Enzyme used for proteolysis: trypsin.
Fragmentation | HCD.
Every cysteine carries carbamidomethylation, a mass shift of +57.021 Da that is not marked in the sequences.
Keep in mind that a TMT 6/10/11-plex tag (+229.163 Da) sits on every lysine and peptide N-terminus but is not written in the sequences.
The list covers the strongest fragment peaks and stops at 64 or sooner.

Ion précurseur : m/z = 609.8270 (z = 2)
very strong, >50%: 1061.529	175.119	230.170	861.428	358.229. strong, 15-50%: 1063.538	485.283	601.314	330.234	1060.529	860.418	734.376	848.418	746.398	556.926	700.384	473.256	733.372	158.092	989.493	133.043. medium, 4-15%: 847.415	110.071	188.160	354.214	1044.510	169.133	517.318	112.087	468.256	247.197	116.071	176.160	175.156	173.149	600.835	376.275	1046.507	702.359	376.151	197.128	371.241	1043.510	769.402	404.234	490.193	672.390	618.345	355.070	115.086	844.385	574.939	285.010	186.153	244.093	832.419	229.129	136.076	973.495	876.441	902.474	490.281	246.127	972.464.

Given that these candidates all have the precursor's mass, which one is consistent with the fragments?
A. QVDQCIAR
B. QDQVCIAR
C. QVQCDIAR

B fits best.

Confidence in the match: 99%
Assigned peaks:
imm(R-NH3) 112.09
imm(C(cam)) 133.04
y_1-NH3 158.09
y_1 175.12
y_2-NH3 229.13
intact tag 230.17
a_1 330.23
b_1 358.23
b_2 473.26
b_3 601.31
y_5 618.35
a_4 672.39
b_4 700.38
y_6 746.40
a_5 832.42
b_5 860.42
y_7 861.43
b_6 973.50